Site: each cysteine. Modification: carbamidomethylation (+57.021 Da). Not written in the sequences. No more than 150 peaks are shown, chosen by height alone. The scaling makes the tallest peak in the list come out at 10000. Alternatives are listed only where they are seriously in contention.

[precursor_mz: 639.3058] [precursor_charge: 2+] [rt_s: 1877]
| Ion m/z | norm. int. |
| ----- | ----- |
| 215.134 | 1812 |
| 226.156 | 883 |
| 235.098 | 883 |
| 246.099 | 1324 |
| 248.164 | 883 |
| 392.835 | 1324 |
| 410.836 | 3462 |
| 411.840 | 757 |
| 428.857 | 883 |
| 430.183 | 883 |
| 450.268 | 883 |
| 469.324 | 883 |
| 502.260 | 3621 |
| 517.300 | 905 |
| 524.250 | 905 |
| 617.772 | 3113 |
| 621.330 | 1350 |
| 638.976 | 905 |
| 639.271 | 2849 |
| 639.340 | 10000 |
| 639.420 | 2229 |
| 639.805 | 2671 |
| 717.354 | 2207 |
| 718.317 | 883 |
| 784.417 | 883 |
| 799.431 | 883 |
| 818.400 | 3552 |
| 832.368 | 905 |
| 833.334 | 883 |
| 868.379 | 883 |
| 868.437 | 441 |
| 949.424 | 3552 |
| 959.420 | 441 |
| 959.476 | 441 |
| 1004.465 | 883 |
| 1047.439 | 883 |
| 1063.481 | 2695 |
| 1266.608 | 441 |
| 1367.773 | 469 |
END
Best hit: TLNMTTNPEEK
Match confidence: 0.99
Formula: C52H88N14O21S
Precursor mass error: +0.1 ppm
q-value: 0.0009
Precursor neutral mass: 1276.597 Da
Order not shown by the fragments: T1-L2, T6-N7, P8-K11
Ions assigned: {"502.260": "y4", "717.354": "y6", "818.400": "y7", "949.424": "y8", "1063.481": "y9"}

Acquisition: The material is from Oncorhynchus mykiss. Sample conditions: material: posterior intestinal mucosa; treatment: mock exposure (sterile tryptic soya broth); time: 3 days post exposure; extract: FASP tryptic digest. Cleaved with trypsin. Mass spectrometer: TripleTOF 5600.